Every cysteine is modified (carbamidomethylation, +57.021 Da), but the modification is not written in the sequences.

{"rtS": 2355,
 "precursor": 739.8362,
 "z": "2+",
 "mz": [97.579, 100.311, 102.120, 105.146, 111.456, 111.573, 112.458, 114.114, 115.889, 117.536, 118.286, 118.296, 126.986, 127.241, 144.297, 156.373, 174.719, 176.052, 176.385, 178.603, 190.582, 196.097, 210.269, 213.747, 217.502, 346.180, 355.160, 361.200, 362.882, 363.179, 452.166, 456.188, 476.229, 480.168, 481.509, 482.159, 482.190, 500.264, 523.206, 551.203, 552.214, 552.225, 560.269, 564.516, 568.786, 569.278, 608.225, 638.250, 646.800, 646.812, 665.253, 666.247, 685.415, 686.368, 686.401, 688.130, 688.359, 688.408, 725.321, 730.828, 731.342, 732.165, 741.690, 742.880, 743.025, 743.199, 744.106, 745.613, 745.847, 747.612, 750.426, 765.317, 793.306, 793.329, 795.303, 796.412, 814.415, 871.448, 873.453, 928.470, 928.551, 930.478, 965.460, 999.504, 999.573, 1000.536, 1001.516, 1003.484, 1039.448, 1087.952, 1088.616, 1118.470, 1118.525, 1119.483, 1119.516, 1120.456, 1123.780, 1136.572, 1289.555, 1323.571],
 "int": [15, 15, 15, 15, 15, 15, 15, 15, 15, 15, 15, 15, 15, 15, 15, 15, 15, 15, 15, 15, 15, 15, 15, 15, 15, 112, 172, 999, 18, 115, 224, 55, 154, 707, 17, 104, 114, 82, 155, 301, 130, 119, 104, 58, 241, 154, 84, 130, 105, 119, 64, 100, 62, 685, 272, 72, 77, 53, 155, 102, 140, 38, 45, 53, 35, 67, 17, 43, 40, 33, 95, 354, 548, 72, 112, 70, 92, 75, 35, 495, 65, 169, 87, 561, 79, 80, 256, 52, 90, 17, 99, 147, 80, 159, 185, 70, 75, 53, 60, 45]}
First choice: (-17.03)-QCAHAGGQPLDWR
Certainty: 0.95
Modifications: cyclisation to pyroglutamate on the N-terminus; Precursor error: +3.9 ppm; Intensity explained: 56%; Observed mass: 1477.658 Da
Fragment assignments: 361.200 -> y2 +WR; 476.229 -> y3 +D; 686.368 -> y5 +PL; 814.415 -> y6 +Q; 871.448 -> y7 +G; 928.470 -> y8 +G; 999.504 -> y9 +A; 500.264 -> y9^2; 1136.572 -> y10 +H; 568.786 -> y10^2; 480.168 -> b4; 551.203 -> b5 +A; 608.225 -> b6 +G; 665.253 -> b7 +G; 793.306 -> b8 +Q; 1118.470 -> b11 +PLD; 796.412 -> y6-H2O; 1119.516 -> y10-NH3; 560.269 -> y10-NH3^2; 523.206 -> a5; 765.317 -> a8; 730.828 -> parent-H2O^2; 1119.483 -> b11 isotope

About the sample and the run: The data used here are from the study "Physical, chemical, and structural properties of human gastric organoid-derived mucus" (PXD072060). Species in the dataset: Homo sapiens and Sus scrofa domesticus. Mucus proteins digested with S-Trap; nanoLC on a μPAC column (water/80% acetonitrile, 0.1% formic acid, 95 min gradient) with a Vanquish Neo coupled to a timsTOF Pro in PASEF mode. Peptides were produced with trypsin as the protease. Mass spectrometer: Bruker Daltonics timsTOF series.